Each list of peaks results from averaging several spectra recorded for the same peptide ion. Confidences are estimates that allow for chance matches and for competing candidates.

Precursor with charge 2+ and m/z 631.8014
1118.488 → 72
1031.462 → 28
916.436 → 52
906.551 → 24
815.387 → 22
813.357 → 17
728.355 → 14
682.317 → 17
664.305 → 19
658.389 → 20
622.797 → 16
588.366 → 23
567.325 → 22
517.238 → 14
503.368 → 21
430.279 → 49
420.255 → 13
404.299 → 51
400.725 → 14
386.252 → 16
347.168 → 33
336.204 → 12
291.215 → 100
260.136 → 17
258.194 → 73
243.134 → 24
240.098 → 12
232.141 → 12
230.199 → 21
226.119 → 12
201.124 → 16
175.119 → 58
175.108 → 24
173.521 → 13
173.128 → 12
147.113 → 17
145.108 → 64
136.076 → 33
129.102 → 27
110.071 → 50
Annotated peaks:
145.108 intact tag
175.119 y1
232.141 b1
347.168 b2
517.238 b4-H2O
622.797 p-H2O^2
664.305 b5-H2O
682.317 b5
728.355 y5
813.357 b6
815.387 y6
916.436 y7
1031.462 y8
Proposed peptide: [iTRAQ4plex]-SDTSFMFQR (0.99)
PTMs: an iTRAQ 4-plex tag on the N-terminus | Elemental formula: C52[13C]3H83N14[15N]O17S | Calculated monoisotopic mass: 1261.5883 Da | Matched intensity: 32% | Bonds covered: 7 of 8

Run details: The biological source of the sample is Plasmodium falciparum. Ions fragmented via HCD.